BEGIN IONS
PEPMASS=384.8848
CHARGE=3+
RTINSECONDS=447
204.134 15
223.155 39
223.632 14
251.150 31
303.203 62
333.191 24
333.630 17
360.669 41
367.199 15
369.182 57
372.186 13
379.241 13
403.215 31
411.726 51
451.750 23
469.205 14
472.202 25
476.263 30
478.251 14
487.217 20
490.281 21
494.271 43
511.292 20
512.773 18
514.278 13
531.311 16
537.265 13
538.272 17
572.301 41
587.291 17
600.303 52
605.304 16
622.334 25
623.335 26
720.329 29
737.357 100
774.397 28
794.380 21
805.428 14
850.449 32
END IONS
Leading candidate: HLKDQDIVGK (99%)
Molecular formula: C50H85N15O16
Precursor error: +2.3 ppm
Share of listed intensity explained: 56%
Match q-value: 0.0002
Precursor neutral mass: 1151.633 Da
Stretches of unproven order: H1-L2, G9-K10
Matched peaks:
mz,ion
204.134,y2
223.155,a2
251.150,b2
303.203,y3
360.669,b6-NH3 2+
369.182,b6 2+
372.186,internal KDQ
379.241,b3
451.750,y8 2+
472.202,internal DQDI
476.263,b4-H2O
487.217,internal KDQD
494.271,b4
531.311,y5
605.304,b5-NH3
622.334,b5
720.329,b6-NH3
737.357,b6
774.397,y7

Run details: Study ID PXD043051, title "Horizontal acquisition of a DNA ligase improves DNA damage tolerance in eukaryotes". Sample origin: Adineta vaga. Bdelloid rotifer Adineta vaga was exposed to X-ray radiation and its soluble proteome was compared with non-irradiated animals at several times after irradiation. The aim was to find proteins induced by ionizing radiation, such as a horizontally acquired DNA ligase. The sample: material: whole animal soluble protein extract. For digestion, trypsin was used. Acquisition instrument: timsTOF Pro.